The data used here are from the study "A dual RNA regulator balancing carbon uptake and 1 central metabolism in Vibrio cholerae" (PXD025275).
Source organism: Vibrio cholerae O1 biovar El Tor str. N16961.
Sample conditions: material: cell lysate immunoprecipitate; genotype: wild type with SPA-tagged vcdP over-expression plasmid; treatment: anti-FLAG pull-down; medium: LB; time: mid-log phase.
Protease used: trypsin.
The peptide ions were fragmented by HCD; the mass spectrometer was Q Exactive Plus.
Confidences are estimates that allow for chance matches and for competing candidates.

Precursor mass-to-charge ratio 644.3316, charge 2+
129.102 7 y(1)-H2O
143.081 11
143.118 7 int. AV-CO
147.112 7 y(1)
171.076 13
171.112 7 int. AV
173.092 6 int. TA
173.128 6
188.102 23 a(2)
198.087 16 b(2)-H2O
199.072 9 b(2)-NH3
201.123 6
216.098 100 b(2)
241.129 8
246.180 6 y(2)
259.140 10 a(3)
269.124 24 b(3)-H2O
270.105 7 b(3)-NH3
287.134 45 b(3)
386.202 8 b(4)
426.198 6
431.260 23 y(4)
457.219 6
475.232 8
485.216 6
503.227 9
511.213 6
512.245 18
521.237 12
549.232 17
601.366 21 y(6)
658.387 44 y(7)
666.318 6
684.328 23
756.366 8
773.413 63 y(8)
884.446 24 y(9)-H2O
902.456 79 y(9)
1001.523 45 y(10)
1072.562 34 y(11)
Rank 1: NTAVEN(deam)GGIGQVK (99%)
Precursor error: +1.6 ppm
Intensity explained: 79%
From protein: Thioredoxin peroxidase (VC_0731, Q9KTZ9)
Neutral mass: 1286.649 Da
Residues the ladder does not order: N1-T2, G8-I9, G10-Q11